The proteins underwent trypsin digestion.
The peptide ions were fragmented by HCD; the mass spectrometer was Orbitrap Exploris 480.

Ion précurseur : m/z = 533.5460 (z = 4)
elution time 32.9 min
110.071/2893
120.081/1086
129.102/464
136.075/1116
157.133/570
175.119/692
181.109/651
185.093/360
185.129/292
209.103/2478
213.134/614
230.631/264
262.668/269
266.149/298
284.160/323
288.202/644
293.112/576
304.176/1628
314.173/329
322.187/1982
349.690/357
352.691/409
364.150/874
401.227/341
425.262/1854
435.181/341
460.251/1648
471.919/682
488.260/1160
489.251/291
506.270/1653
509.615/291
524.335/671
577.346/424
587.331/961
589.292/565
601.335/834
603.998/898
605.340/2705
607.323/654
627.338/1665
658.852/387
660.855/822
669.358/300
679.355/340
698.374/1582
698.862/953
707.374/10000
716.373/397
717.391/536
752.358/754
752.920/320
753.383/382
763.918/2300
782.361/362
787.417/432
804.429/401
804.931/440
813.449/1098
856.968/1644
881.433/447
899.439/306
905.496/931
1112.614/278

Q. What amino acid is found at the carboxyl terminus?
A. Arginine, i.e. R.

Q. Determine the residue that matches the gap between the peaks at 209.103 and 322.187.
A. The gap is 113.084, which matches leucine or isoleucine (L/I), residue mass 113.084.

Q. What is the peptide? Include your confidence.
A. HALPSVLPDRFSLACVHLR 0.99

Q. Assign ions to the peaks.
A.
175.119 y1
288.202 y2
425.262 y3
213.134 y3++
524.335 y4
262.668 y4++
627.338 y5
314.173 y5++
698.374 y6
349.690 y6++
601.335 y10++
401.227 y10+++
658.852 y11++
707.374 y12++
471.919 y12+++
763.918 y13++
509.615 y13+++
813.449 y14++
856.968 y15++
905.496 y16++
603.998 y16+++
209.103 b2
322.187 b3
506.270 b5
605.340 b6
660.855 b12++
717.391 b13++
752.920 b14++
804.429 b15++
698.862 y12-NH3++
804.931 y14-NH3++
304.176 b3-H2O
488.260 b5-H2O
587.331 b6-H2O
181.109 a2
577.346 a6
157.133 AL-CO internal
185.093 PS internal
185.129 AL internal
266.149 PSV-H2O internal
284.160 PSV internal
716.373 PDRFSL internal
110.071 imm. H
120.081 imm. F